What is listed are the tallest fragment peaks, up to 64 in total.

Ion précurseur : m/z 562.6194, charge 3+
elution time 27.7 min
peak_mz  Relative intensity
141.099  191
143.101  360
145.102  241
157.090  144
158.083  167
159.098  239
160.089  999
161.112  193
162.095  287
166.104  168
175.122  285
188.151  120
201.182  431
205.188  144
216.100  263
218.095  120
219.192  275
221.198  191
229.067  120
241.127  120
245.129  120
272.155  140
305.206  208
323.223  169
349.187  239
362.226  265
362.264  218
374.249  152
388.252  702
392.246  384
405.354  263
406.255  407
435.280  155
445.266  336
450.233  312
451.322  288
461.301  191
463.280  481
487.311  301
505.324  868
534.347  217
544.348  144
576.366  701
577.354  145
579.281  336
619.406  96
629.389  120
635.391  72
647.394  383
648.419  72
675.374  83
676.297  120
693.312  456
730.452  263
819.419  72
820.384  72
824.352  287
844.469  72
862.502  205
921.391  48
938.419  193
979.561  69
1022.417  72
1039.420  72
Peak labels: y1 175.122; y2-17 245.129; y3 349.187; b1 406.255; y4 450.233; b2-18 487.311; b2 505.324; b3 576.366; y5 579.281; a4 619.406; b4-18 629.389; b4 647.394; y6-17 676.297; y6 693.312; b5-18 730.452; y7 824.352; b6-18 844.469; b6 862.502; y8-17 921.391; y9-17 1022.417
Interpretation: (+304.21)-TVAATNMNETSSR (0.99)
PTMs: an iTRAQ 8-plex tag on the N-terminus
Molecular formula: C60[13C]7H116N21[15N]O26S
Calculated monoisotopic mass: 1684.8357 Da
Mass error: +0.4 ppm
Cleavages seen: 10 of 12
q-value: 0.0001
Measured neutral mass: 1684.836 Da
Stretches of unproven order: T5-N6

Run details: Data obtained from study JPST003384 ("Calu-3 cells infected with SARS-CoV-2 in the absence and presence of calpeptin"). In terms of species, the sample is from Homo sapiens. Recorded for this sample: strain: Calu-3; material: cells. Enzyme: trypsin. MS used: TripleTOF 5600.